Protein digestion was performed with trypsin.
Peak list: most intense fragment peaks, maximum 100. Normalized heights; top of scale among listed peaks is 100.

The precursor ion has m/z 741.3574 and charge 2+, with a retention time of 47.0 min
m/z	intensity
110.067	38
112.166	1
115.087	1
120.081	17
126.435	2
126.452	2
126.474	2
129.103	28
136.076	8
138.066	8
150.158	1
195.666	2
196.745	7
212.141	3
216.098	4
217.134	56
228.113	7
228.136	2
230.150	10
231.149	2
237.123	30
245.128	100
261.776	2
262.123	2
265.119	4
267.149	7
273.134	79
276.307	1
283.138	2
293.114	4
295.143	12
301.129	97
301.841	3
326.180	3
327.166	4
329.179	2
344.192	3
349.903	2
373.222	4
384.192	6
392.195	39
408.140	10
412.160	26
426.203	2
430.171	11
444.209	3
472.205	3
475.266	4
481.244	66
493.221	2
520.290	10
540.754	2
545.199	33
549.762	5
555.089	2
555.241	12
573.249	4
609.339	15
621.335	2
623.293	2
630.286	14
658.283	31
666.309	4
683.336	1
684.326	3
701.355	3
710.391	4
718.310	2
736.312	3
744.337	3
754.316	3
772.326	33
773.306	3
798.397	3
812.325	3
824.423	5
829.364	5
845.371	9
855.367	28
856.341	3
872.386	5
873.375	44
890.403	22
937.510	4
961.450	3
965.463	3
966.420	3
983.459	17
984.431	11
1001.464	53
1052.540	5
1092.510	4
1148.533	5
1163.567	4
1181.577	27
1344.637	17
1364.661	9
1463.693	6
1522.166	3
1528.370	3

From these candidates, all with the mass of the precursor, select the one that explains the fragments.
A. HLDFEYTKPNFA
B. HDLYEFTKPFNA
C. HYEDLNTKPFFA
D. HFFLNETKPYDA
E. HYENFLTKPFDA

Option C: HYEDLNTKPFFA.

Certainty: 0.99
Assigned peaks:
- 120.08: immonium F
- 136.08: immonium Y
- 212.14: int TK-H2O
- 216.10: int NT
- 217.13: int PF-CO
- 228.14: int LN
- 230.15: int TK
- 237.12: y2
- 245.13: int PF
- 265.12: int YE-CO
- 267.15: int FF-CO
- 273.13: a2
- 293.11: int YE
- 295.14: int FF
- 301.13: b2
- 326.18: int NTK-H2O
- 329.18: int LNT
- 344.19: int NTK
- 373.22: int KPF
- 384.19: y3
- 392.20: int PFF
- 408.14: int YED
- 412.16: b3-H2O
- 430.17: b3
- 444.21: int DLNT
- 472.21: int EDLN
- 481.24: y4
- 520.29: int KPFF
- 540.75: b9-H2O(2+)
- 545.20: b4
- 549.76: b9(2+)
- 609.34: y5
- 623.29: b10(2+)
- 630.29: a5
- 658.28: b5
- 710.39: y6
- 754.32: b6-H2O
- 772.33: b6
- 824.42: y7
- 855.37: b7-H2O
- 856.34: b7-NH3
- 873.38: b7
- 937.51: y8
- 983.46: b8-H2O
- 1001.46: b8
- 1052.54: y9
- 1163.57: y10-H2O
- 1181.58: y10
- 1344.64: y11